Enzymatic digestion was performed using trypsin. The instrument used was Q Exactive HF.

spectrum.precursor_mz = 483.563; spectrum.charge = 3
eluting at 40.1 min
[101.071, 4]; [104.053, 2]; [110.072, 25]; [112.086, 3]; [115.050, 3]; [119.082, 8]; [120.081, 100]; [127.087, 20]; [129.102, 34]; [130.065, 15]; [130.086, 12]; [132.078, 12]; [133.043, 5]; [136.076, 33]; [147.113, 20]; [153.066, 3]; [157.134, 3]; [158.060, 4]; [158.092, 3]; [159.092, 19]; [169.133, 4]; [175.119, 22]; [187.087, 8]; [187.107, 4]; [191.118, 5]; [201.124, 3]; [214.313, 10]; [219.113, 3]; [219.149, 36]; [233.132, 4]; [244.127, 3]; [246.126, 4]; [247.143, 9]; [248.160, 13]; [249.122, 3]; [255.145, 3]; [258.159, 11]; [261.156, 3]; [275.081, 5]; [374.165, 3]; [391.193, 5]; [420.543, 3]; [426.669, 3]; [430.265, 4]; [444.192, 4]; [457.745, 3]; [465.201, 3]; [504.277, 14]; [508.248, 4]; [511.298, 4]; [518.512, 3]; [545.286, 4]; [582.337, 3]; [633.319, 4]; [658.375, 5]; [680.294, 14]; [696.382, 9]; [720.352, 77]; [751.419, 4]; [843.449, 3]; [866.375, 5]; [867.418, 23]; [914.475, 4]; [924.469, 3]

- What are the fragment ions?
  y1 = 147.113, y2 = 261.156, y4 = 511.298, y5 = 582.337, y6 = 696.382, y7 = 843.449, y8 = 914.475, y8 2+ = 457.745, b2 = 275.081, y1-H2O = 129.102, y1-NH3 = 130.086, y2-NH3 = 244.127, Imm-M = 104.053, Imm-H = 110.072, Imm-F = 120.081, Imm-C(cam) = 133.043

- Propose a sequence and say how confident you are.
    NC(cam)M(ox)IAFNAHLNK (prob. 0.99)

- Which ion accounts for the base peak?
  m/z 120.081, ion Imm-F, the immonium ion of phenylalanine.

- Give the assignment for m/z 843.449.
  m/z: 843.449 | Ion: y7 | Description: the last 7 residues (FNAHLNK), charge 1+

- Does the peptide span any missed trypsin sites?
  None present.